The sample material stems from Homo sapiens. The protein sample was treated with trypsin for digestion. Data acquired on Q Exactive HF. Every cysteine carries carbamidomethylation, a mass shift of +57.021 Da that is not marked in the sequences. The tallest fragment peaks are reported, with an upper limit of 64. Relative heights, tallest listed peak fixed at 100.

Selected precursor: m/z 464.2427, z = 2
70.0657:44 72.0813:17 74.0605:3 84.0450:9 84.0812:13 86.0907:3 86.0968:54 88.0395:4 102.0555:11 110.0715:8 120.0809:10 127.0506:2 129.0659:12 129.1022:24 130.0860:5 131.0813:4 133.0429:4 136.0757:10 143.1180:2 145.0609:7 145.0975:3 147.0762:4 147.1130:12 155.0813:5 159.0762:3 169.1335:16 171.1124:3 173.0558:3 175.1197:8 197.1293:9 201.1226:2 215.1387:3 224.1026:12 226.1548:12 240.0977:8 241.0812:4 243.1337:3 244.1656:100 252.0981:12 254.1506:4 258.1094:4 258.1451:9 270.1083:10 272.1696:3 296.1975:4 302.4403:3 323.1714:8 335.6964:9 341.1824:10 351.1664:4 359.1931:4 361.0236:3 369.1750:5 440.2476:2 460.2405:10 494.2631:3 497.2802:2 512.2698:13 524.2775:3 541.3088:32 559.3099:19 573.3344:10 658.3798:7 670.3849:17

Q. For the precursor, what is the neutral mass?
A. Result 926.471 Da; calc: (m/z − 1.00728) × 2.

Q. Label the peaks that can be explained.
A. 70.07: Imm-P; 72.08: Imm-V; 74.06: Imm-T; 84.08: Imm-K-NH3; 88.04: a1; 129.10: y1-H2O; 130.09: y1-NH3; 145.06: a2; 147.11: y1; 155.08: internal-GP; 169.13: internal-PV-CO; 173.06: b2; 197.13: internal-PV; 201.12: internal-VT; 226.15: y2-H2O; 244.17: y2; 252.10: b3-H2O; 254.15: internal-GPV; 270.11: b3; 296.20: internal-PVV; 341.18: y3-H2O; 351.17: b4-H2O; 359.19: y3; 369.18: b4; 460.24: y4; 512.27: internal-PVVTD; 559.31: y5; 658.38: y6

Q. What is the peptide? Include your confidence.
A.
1. DGPVVTDPK (firm, 99%)

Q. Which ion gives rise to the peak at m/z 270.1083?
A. m/z 270.1083 represents b3, namely the first 3 residues (DGP), charge 1+.

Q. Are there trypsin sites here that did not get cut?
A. No missed cleavages.